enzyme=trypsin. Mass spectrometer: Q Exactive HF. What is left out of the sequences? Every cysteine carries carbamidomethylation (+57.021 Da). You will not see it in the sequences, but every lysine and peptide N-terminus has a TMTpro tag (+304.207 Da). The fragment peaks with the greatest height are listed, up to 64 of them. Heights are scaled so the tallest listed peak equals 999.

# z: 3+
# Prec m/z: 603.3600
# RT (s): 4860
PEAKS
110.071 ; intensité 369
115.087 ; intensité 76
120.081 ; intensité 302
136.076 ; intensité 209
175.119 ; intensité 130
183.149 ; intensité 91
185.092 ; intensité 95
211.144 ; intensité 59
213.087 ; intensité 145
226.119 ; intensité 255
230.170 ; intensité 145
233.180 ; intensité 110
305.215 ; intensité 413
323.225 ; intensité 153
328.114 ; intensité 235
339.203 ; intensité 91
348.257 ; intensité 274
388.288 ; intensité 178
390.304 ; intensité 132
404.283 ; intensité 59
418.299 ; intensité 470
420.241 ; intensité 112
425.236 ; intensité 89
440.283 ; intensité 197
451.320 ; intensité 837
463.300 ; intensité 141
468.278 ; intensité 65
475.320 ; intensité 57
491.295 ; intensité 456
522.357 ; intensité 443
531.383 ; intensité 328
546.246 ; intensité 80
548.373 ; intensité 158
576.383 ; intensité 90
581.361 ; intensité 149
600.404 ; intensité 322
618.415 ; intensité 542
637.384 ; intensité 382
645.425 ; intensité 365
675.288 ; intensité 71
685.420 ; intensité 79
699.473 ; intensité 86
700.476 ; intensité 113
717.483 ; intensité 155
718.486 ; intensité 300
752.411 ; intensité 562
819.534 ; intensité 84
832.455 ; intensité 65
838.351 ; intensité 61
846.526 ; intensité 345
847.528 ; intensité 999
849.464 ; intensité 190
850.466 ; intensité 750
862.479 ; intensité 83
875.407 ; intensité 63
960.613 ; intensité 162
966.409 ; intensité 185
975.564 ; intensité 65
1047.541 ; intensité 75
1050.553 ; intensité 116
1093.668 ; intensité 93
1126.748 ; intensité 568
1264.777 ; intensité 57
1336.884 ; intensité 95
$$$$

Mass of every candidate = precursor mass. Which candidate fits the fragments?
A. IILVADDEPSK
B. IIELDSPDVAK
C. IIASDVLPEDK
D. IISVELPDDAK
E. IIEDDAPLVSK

D, peptide IISVELPDDAK.

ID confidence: firm, 99%
Fragment assignments: 451.320 = y1; 752.411 = y4; 618.415 = b3; 418.299 = b1; 522.357 = y2; 305.215 = whole tag; 637.384 = y3; 846.526 = b5; 531.383 = b2; 600.404 = b3-H2O; 328.114 = internal PDD; 849.464 = y5; 717.483 = b4; 390.304 = a1; 425.236 = y5++; 699.473 = b4-H2O